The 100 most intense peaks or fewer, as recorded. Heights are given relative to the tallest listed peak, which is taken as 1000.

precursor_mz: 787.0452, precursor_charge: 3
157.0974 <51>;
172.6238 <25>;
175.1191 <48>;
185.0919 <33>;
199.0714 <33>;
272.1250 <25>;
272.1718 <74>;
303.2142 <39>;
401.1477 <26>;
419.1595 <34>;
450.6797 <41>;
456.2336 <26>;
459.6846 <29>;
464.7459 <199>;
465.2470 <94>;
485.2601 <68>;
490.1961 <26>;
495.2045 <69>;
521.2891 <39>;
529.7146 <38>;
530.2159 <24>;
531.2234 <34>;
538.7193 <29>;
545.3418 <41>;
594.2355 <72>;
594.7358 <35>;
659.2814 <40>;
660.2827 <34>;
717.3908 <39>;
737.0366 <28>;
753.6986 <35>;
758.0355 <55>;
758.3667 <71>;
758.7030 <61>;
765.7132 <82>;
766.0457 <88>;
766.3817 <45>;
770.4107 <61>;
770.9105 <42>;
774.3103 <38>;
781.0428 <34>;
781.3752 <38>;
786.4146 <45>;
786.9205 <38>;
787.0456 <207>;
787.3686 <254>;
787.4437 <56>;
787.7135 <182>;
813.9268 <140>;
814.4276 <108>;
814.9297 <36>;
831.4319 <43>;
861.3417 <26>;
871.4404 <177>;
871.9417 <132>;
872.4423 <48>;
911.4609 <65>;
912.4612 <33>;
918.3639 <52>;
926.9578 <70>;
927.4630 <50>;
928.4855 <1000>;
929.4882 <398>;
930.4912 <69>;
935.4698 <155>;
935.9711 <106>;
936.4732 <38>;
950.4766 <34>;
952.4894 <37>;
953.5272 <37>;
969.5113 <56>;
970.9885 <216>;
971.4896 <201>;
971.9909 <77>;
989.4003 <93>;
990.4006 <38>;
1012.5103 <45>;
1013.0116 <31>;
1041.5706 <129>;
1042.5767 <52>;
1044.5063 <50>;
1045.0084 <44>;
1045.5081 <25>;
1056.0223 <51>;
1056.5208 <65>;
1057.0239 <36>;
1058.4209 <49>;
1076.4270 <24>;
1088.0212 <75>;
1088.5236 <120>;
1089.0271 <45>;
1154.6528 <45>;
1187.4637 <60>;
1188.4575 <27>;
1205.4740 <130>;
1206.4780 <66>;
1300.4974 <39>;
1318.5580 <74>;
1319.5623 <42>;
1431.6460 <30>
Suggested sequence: SPSM(cam)AQDSGASELLPNGDLEKR
Confidence: favoured
Runners-up: PSSM(cam)AQDSGASELLPNGDLEKR - outside chance
Peaks accounted for (top candidate): 157.0974 = a(2)+; 175.1191 = y(1)+; 185.0919 = b(2)+; 272.1250 = b(3)+; 303.2142 = y(2)+; 456.2336 = y(8)-NH3++; 464.7459 = y(8)++; 465.2470 = y(8)++ isotope; 521.2891 = y(9)++; 531.2234 = b(5)+; 545.3418 = y(4)+; 659.2814 = b(6)+; 660.2827 = b(6)+ isotope; 717.3908 = y(6)+; 758.0355 = y(21)+++; 758.3667 = y(21)+++ isotope; 758.7030 = y(21)+++ 2nd isotope; 774.3103 = b(7)+; 781.0428 = p-H2O+++; 781.3752 = p-H2O+++ isotope; 787.0456 = p+++; 831.4319 = y(7)+; 861.3417 = b(8)+; 911.4609 = y(8)-NH3+; 912.4612 = y(8)-NH3+ isotope; 918.3639 = b(9)+; 928.4855 = y(8)+; 929.4882 = y(8)+ isotope; 930.4912 = y(8)+ 2nd isotope; 950.4766 = y(18)++; 989.4003 = b(10)+; 990.4006 = b(10)+ isotope; 1041.5706 = y(9)+; 1042.5767 = y(9)+ isotope; 1044.5063 = y(19)++; 1045.0084 = y(19)++ isotope; 1045.5081 = y(19)++ 2nd isotope; 1058.4209 = b(11)-H2O+; 1076.4270 = b(11)+; 1088.0212 = y(20)++; 1088.5236 = y(20)++ isotope; 1089.0271 = y(20)++ 2nd isotope; 1154.6528 = y(10)+; 1187.4637 = b(12)-H2O+; 1188.4575 = b(12)-H2O+ isotope; 1205.4740 = b(12)+; 1206.4780 = b(12)+ isotope; 1318.5580 = b(13)+; 1319.5623 = b(13)+ isotope; 1431.6460 = b(14)+

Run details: Sample source (organism): Homo sapiens. Recorded for this sample: material: recombinant DNMT3A1 (1-427) in complex with H3Kc36me2 nucleosomes; treatment: EDC/sulfo-NHS cross-linking; extract: gel bands above DNMT3A1 1-427, tryptic digest. Peptides were produced with trypsin as the protease. Spectra were acquired on Orbitrap Fusion Lumos.